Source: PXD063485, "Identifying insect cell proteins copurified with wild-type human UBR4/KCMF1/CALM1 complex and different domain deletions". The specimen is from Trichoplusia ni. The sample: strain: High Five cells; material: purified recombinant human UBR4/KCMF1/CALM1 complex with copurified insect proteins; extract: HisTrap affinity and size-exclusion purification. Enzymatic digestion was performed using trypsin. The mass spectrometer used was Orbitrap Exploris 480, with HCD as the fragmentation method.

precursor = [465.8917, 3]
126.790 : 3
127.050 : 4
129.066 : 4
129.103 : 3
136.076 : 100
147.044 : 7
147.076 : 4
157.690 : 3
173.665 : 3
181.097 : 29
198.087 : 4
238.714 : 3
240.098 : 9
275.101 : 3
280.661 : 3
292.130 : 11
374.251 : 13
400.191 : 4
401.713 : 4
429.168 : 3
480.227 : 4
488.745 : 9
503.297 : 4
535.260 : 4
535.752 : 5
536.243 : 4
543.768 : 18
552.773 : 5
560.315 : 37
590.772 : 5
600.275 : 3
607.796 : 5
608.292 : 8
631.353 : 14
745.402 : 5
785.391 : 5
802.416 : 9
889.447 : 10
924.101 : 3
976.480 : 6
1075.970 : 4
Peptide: YQQSSGNAGEARK
How sure: 0.99
Mods: none | Elemental formula: C56H90N20O22 | Backbone bonds with an ion: 9 of 12 | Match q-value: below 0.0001 | Source protein: Dedicator of cytokinesis protein 7 isoform X1 (LOC113501546, A0A7E5WCS8) | Position in protein: 7-19 | Organism: Trichoplusia ni | Residues the ladder does not order: Y1-Q2, A11-K13
Identified fragments:
internal-AG	129.066
y1-H2O	129.103
imm. Y	136.076
b2-NH3	275.101
y5²⁺	280.661
b2	292.130
y3	374.251
y8²⁺	401.713
y10-NH3²⁺	480.227
y10²⁺	488.745
y4	503.297
y11-H2O²⁺	543.768
y11²⁺	552.773
y5	560.315
y12-H2O²⁺	607.796
y12-NH3²⁺	608.292
y6	631.353
y7	745.402
y8-NH3	785.391
y8	802.416
y9	889.447
y10	976.480